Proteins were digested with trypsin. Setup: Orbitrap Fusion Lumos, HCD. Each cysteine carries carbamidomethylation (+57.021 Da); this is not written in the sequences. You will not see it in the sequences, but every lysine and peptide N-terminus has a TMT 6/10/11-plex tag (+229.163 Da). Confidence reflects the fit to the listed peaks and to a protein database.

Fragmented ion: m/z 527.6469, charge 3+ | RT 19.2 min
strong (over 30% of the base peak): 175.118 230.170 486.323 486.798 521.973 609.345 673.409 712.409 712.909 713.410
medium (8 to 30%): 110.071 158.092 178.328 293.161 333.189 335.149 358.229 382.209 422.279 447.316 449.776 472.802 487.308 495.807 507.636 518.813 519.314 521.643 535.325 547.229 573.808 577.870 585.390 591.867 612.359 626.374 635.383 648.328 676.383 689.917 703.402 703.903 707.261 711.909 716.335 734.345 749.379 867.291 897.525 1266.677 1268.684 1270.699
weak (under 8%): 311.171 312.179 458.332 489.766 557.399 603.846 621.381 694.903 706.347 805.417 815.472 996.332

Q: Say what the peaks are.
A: 175.12 -> y1, 230.17 -> cleaved tag, 486.80 -> b4^2+, 609.35 -> y5, 521.97 -> prec-NH3^3+, 635.38 -> b7^2+, 703.90 -> b8^2+, 110.07 -> H immonium, 626.37 -> b7-H2O^2+, 591.87 -> b6^2+, 521.64 -> prec-H2O^3+, 612.36 -> y8^2+, 358.23 -> b1, 158.09 -> y1-NH3, 535.33 -> b5^2+, 422.28 -> b3^2+, 603.85 -> y8-NH3^2+, 312.18 -> y2, 694.90 -> b8-H2O^2+

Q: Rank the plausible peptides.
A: QQKEPLSHR, probability 99%

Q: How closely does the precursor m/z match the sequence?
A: A theoretical m/z of 527.6473 puts the error at -0.7 ppm.

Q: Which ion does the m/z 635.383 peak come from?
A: mz=635.383; ion=b7^2+; description=the first 7 residues (QQKEPLS), charge 2+

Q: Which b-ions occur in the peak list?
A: b1, b3, b4, b5, b6, b7 and b8.

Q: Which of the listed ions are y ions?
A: y1, y2, y5 and y8.